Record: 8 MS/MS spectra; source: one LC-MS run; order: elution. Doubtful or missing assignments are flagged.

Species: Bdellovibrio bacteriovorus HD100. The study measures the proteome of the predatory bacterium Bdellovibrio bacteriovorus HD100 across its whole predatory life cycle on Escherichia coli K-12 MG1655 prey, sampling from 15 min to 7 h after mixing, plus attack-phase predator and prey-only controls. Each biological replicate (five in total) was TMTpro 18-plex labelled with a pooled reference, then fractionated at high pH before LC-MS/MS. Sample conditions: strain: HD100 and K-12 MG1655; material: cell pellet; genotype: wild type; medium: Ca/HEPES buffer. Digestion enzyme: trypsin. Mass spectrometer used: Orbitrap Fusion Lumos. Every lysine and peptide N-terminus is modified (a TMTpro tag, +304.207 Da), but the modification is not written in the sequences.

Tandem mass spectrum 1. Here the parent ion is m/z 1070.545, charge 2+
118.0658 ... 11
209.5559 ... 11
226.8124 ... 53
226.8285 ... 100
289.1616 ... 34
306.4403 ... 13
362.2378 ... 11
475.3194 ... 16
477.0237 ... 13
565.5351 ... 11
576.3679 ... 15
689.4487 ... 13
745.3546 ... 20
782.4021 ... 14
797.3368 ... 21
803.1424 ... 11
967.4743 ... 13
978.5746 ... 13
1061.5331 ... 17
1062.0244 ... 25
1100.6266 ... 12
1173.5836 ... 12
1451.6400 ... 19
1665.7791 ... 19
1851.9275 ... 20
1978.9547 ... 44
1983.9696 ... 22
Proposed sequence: GITISTTHVEYETDNR
Reliability: high, 90%
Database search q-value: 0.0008
Source protein: Elongation factor Tu (tuf, Q6MJ00)
Peak assignments: {"y2+": 289.16, "b1+": 362.24, "b2+": 475.32, "b3+": 576.37, "b4+": 689.45, "y6+": 797.34, "b7+": 978.57, "parent-H2O++": 1061.53, "parent-NH3++": 1062.02, "y12+": 1451.64, "y14+": 1665.78, "b14+": 1851.93}

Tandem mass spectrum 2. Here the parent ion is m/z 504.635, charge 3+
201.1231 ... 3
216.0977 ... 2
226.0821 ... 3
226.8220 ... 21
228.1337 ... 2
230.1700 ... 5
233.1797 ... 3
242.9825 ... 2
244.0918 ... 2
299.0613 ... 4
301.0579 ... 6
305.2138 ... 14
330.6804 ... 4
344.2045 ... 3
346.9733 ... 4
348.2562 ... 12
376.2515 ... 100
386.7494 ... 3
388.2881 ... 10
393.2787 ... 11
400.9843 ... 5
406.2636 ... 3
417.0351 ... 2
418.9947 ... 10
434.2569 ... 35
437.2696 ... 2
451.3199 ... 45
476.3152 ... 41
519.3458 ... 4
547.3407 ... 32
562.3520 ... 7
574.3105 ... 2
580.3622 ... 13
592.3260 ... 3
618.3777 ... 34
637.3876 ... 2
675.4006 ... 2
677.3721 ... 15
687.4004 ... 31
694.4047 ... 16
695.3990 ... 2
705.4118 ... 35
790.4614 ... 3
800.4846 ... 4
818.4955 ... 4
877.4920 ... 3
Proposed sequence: EIASLNEK
Reliability: moderate, 65%
Runners-up: ELASLNEK (very low, 35%)
The sequence fits with Ile and with Leu.
Peak assignments (best match): {"internal SL": 201.12, "internal NE-CO": 216.10, "internal NE-H2O": 226.08, "internal LN": 228.13, "internal NE": 244.09, "tag ion": 305.21, "a1+": 406.26, "b1+": 434.26, "y1+": 451.32, "a2+": 519.35, "b2+": 547.34, "y2-H2O+": 562.35, "y2+": 580.36, "b3+": 618.38, "y3-NH3+": 677.37, "b4-H2O+": 687.40, "y3+": 694.40, "b4+": 705.41, "y4-NH3+": 790.46, "b5-H2O+": 800.48, "b5+": 818.50, "y5-NH3+": 877.49}

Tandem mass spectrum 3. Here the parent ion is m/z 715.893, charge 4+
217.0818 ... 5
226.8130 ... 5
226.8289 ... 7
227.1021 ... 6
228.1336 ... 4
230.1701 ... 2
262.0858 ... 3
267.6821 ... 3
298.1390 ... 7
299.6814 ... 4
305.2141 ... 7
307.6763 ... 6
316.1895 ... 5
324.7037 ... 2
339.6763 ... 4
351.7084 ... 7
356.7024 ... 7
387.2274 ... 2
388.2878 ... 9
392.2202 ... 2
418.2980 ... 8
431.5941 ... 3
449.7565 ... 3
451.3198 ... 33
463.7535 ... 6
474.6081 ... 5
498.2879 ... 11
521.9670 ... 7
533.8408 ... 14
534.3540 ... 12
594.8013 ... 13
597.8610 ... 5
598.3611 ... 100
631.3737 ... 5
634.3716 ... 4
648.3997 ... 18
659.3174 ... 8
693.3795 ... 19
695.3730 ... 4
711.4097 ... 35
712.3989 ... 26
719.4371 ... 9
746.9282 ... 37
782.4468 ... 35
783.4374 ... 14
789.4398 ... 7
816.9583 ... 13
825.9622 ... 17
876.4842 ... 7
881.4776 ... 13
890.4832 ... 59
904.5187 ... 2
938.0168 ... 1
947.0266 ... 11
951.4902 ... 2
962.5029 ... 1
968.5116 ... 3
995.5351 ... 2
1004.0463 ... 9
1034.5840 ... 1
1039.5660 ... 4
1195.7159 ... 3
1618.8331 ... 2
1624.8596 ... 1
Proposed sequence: LSEKEPEAASELNAANM[Oxidation]K
Reliability: very high, 99%
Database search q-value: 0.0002
Source protein: Two-component response regulator (Bd0233, Q6MR66)
Peak assignments: {"internal SE": 217.08, "internal EP": 227.10, "internal LN": 228.13, "internal NM[Oxidation]": 262.09, "y2-CH4SO++": 267.68, "internal PEA": 298.14, "y2++": 299.68, "tag ion": 305.21, "y3-CH4SO++": 324.70, "y3++": 356.70, "y4++": 392.22, "b1+": 418.30, "y1+": 451.32, "b4++": 533.84, "y2-CH4SO+": 534.35, "b3+": 634.37, "y3-CH4SO+": 648.40, "y3-NH3+": 695.37, "b7++": 711.41, "y3+": 712.40, "y4-CH4SO+": 719.44, "b8++": 746.93, "b9++": 782.45, "y4+": 783.44, "b10-H2O++": 816.96, "b10++": 825.96, "b11-H2O++": 881.48, "b11++": 890.48, "y6-CH4SO+": 904.52, "b12-H2O++": 938.02, "b12++": 947.03, "y6-NH3+": 951.49, "y6+": 968.51, "b13-NH3++": 995.54, "b13++": 1004.05, "b14++": 1039.57, "b5+": 1195.72}

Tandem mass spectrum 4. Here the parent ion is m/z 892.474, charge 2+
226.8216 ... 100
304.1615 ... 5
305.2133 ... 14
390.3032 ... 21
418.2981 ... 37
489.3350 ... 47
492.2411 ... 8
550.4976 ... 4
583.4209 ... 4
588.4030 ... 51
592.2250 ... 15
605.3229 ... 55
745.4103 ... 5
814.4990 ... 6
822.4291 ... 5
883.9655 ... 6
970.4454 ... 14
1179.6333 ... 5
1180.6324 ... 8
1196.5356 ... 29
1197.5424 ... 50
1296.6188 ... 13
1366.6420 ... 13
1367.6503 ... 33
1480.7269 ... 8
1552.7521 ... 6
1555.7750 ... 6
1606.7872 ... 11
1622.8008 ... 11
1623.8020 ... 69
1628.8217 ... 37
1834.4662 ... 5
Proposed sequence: IAVPESYDISTER
Reliability: very high, 99%
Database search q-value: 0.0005
Source protein: Glutathionylspermidine synthase pre-ATP-grasp-like domain-containing protein (Bd3526, Q6MHL5)
Peak assignments: {"y2+": 304.16, "tag ion": 305.21, "a1+": 390.30, "b1+": 418.30, "b2+": 489.34, "y4+": 492.24, "b3+": 588.40, "internal PESYD": 592.23, "y5+": 605.32, "b5+": 814.50, "parent-NH3++": 883.97, "y8+": 970.45, "y10+": 1196.54, "y12+": 1366.64}

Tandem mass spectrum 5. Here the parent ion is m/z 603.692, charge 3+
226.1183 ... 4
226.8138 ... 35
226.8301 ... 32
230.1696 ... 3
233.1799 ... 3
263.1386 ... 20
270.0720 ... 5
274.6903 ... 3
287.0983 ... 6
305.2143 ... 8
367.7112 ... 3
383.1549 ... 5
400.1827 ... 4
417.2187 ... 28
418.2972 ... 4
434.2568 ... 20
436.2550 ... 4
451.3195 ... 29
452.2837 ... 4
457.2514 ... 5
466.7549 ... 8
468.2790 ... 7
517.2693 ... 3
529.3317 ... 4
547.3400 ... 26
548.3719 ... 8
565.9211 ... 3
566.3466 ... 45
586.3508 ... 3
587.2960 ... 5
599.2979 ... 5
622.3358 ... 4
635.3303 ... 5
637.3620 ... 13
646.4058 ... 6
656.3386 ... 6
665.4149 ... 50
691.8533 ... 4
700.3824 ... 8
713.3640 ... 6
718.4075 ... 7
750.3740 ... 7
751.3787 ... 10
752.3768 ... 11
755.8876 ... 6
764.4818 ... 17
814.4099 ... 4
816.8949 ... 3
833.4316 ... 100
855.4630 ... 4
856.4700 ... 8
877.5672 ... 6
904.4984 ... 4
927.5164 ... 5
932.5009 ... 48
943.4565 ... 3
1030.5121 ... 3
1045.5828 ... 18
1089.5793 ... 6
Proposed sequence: ELGNDVLVVDK
Reliability: very high, 99%
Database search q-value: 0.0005
Source protein: Probable ATP-binding protein YbiT (Bd3637, Q6MHB3)
Peak assignments: {"internal GND": 287.10, "tag ion": 305.21, "internal LGND": 400.18, "b1+": 434.26, "y1+": 451.32, "b2-H2O+": 529.33, "b2+": 547.34, "y2+": 566.35, "b3-H2O+": 586.35, "y3+": 665.41, "b4+": 718.41, "y4+": 764.48, "b5+": 833.43, "y5+": 877.57, "b6+": 932.50, "b7+": 1045.58}

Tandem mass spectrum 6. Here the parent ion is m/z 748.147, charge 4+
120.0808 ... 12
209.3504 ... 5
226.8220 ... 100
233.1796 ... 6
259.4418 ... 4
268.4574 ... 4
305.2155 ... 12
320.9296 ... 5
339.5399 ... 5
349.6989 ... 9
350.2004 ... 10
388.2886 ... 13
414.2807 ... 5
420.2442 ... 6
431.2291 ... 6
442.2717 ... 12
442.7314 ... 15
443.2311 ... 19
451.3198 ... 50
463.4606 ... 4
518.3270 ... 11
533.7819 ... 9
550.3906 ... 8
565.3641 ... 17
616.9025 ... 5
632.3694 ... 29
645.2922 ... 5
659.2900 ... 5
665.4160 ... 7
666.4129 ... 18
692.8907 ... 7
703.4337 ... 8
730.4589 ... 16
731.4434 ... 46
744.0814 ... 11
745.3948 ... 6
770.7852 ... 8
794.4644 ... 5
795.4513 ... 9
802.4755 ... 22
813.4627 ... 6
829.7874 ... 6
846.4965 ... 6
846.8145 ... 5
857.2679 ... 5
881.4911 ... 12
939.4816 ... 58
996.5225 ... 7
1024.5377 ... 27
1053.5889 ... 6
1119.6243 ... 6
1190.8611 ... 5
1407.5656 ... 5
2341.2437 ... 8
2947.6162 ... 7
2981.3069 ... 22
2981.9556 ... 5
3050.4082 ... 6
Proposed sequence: VNNVAPGYIATEM[Oxidation]TDVLSEDVK
Reliability: high, 90%
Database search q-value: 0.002
Source protein: 3-oxoacyl-[acyl-carrier-protein] reductase (B9G79_09045, A0A1Z3N8A1)
Peak assignments: {"tag ion": 305.22, "internal PGYI": 431.23, "y1+": 451.32, "b2+": 518.33, "y2+": 550.39, "b3+": 632.37, "y3+": 665.42, "b4+": 731.44, "y4+": 794.46, "b5+": 802.48, "y5+": 881.49, "b8+": 1119.62}

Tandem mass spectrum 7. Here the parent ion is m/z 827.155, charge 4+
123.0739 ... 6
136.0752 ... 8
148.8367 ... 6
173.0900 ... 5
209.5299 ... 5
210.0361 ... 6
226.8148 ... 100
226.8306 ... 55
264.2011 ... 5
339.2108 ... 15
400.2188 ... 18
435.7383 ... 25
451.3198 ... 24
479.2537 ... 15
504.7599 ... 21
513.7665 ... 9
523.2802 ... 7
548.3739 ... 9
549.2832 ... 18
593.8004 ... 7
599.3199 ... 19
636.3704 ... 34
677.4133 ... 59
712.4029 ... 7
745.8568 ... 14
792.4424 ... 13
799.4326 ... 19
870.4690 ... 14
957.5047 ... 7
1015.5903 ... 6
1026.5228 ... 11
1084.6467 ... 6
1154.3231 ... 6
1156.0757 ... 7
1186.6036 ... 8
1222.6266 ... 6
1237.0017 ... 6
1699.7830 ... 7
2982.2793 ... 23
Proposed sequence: SMIYASSAATYGAGELGFDDTTDPEK
Reliability: high, 90%
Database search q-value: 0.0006
Source protein: ADP-L-glycero-D-manno-heptose-6-epimerase (rfaD, Q6MHK5)
Peak assignments: {"Imm-Y": 136.08, "y3++": 339.21, "y1+": 451.32, "b3+": 636.37, "y3+": 677.41, "y4+": 792.44, "b4+": 799.43, "b5+": 870.47, "b6+": 957.50, "b7-H2O+": 1026.52, "b9+": 1186.60}

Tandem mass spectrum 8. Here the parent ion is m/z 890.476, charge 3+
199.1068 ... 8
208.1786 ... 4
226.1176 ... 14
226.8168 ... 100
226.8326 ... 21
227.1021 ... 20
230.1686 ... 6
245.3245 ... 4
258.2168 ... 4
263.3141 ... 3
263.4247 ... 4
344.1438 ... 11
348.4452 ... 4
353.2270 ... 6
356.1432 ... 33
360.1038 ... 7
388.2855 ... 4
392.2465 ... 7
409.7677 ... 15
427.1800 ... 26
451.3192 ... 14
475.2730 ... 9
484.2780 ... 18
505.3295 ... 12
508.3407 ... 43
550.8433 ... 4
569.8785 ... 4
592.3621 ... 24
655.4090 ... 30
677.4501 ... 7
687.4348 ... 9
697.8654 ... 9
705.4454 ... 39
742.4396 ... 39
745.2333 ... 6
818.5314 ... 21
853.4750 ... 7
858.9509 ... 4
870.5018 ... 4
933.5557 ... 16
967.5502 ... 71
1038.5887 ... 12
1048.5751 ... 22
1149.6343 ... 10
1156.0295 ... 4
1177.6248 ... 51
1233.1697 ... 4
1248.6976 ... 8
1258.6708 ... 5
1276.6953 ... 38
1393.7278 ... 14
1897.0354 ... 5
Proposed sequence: SLSLLDDEVPEEAPQSFGK
Reliability: very high, 99%
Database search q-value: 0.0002
Source protein: Polar flagellar assembly protein FliO (fliO, Q6MI48)
Peak assignments: {"internal PE-CO": 199.11, "internal PQ": 226.12, "internal PE": 227.10, "internal LDD": 344.14, "internal PEE": 356.14, "internal DDE": 360.10, "b1+": 392.25, "internal PEEA": 427.18, "y1+": 451.32, "y6-H2O++": 475.27, "y6++": 484.28, "b2+": 505.33, "y2+": 508.34, "b3+": 592.36, "y3+": 655.41, "a4+": 677.45, "b4-H2O+": 687.43, "b4+": 705.45, "y4+": 742.44, "b5+": 818.53, "y5-NH3+": 853.48, "y5+": 870.50, "b6+": 933.56, "y6+": 967.55, "y7+": 1038.59, "b7+": 1048.58, "a8+": 1149.63, "b8+": 1177.62, "a9+": 1248.70, "b9+": 1276.70, "y10+": 1393.73}